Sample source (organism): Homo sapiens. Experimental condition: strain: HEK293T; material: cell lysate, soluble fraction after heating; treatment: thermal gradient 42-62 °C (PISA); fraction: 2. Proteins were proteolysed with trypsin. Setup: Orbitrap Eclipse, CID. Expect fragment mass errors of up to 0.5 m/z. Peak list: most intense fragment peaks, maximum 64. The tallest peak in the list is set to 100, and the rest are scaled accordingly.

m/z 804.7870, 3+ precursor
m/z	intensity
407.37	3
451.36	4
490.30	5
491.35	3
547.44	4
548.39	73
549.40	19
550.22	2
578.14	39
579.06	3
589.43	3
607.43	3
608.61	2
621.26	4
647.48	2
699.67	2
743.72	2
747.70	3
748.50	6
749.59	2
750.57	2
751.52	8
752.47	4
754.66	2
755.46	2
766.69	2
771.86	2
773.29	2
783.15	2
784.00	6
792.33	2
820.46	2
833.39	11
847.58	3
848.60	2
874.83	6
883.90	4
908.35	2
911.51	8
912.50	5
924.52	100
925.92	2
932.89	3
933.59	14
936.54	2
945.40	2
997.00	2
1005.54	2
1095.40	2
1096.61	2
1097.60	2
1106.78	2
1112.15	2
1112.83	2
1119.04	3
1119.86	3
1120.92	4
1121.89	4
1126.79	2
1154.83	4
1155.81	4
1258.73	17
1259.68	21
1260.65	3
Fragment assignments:
548.39,y2
578.14,y8++
549.40,y2 iso1
1258.73,b8
833.39,b12++
911.51,b5
748.50,y4
912.50,b5 iso1
451.36,y1
1154.83,y8
847.58,y5
647.48,y3
848.60,y5 iso1
749.59,y4 iso1
Proposed peptides: {"(tmtpro)-EFAVC(cam)PSYPPIVTVPK(tmtpro)": "secure, 99%"}
Calculated monoisotopic mass: 2411.3420 Da | Mass error: -1.2 ppm | Intensity explained: 42% | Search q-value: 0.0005 | From protein: Myotubularin-related protein 9 (MTMR9, Q96QG7) | Residues: 151-166 | Taxon: Homo sapiens | Residues the ladder does not order: E1-C5, P6-Y8, P9-I11